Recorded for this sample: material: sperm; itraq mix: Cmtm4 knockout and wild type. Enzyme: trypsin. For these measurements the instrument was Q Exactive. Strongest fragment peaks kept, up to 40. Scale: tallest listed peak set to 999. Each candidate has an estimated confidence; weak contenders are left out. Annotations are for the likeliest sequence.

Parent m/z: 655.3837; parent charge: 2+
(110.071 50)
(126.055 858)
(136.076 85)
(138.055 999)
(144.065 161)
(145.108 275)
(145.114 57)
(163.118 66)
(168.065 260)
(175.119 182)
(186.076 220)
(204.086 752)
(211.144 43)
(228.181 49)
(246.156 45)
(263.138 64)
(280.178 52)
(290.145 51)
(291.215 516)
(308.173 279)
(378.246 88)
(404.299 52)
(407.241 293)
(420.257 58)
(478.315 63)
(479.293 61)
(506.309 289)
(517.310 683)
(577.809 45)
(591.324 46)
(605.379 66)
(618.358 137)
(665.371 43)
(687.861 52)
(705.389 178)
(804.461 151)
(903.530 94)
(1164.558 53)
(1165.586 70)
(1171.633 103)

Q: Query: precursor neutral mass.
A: With 1.00728 as the proton mass, (m/z − 1.00728) × 2 = 1308.753 Da.

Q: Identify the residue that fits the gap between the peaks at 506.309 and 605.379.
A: A difference of 99.070 is observed; it matches valine (V), residue mass 99.068.

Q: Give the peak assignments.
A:
| m/z | ion |
|---|---|
| 517.310 | y3 |
| 291.215 | y1 |
| 407.241 | b2 |
| 506.309 | b3 |
| 308.173 | b1 |
| 145.108 | intact tag |
| 705.389 | y5 |
| 804.461 | y6 |
| 618.358 | y4 |
| 903.530 | y7 |
| 136.076 | immonium Y |
| 605.379 | b4 |
| 478.315 | a3 |
| 420.257 | y2 |
| 280.178 | a1 |

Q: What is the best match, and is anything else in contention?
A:
- [+144.1021]-YVVVSTPEK[+144.1021] (confidence 99%)

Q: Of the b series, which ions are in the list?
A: b1, b2, b3 and b4.